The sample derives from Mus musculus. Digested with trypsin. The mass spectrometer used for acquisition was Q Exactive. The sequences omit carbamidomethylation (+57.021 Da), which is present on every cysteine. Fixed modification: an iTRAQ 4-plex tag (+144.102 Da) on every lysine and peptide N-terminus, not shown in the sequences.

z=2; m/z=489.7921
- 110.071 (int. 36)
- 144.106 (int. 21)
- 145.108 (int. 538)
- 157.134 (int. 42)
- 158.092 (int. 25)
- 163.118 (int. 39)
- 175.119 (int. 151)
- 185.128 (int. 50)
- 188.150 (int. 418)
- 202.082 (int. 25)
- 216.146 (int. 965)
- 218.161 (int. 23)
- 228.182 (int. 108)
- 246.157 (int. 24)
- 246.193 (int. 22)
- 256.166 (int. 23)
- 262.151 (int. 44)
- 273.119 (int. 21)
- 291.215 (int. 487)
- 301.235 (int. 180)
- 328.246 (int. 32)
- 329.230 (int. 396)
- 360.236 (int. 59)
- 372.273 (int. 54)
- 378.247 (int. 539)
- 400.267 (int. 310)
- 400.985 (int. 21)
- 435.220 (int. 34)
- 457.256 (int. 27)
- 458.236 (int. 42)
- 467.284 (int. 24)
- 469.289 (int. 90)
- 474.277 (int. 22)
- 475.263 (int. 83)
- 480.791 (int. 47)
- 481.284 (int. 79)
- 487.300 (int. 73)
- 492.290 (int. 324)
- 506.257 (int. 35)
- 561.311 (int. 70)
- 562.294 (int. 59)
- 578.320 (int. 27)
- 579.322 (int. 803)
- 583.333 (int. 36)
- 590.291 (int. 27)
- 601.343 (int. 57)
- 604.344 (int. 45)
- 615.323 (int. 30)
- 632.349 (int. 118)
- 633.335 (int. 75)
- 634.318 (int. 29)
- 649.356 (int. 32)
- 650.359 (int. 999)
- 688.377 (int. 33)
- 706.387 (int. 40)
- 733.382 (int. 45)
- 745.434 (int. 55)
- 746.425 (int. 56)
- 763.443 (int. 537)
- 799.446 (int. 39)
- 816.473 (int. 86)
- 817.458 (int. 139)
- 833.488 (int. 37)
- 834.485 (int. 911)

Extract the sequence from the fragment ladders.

Precursor neutral mass is 977.570 Da (m/z 489.7921, charge state 2+).

In the y series, reading runs from the C-terminus and begins at water plus a proton (19.018):
y1 291.215: +272.197 = K(+144.10)
y2 378.247: +87.032 = S
y3 492.290: +114.043 = N
y4 579.322: +87.032 = S
y5 650.359: +71.037 = A
y6 763.443: +113.084 = L/I
Delta mass, final y ion to intact peptide (MH+): 215.13 = A with the terminal +144.10

Start at 1.007 (a proton) and follow the b series from the N-terminus:
b1 216.146: +215.139 = A with the terminal +144.10
b2 329.230: +113.084 = L/I
b3 400.267: +71.037 = A
b4 487.300: +87.033 = S
b5 601.343: +114.043 = N
b6 688.377: +87.034 = S
From the final b ion to the full peptide (MH+, water subtracted): 272.19 = K(+144.10)

Record: peptide AIASNSK, matched; mass 977.575 Da, calculated. Caveat: nothing in these steps tells L from I.

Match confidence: 99%
Peak labels:
m/z 291.22: y1
m/z 378.25: y2
m/z 492.29: y3
m/z 579.32: y4
m/z 650.36: y5
m/z 763.44: y6
m/z 216.15: b1
m/z 329.23: b2
m/z 400.27: b3
m/z 487.30: b4
m/z 601.34: b5
m/z 688.38: b6
m/z 360.24: y2-H2O
m/z 474.28: y3-H2O
m/z 475.26: y3-NH3
m/z 561.31: y4-H2O
m/z 562.29: y4-NH3
m/z 632.35: y5-H2O
m/z 633.34: y5-NH3
m/z 745.43: y6-H2O
m/z 469.29: b4-H2O
m/z 583.33: b5-H2O
m/z 188.15: a1
m/z 301.24: a2
m/z 372.27: a3
m/z 480.79: p-H2O++
m/z 481.28: p-NH3++
m/z 157.13: int. IA-CO
m/z 185.13: int. IA
m/z 202.08: int. SN
m/z 273.12: int. ASN
m/z 145.11: cleaved tag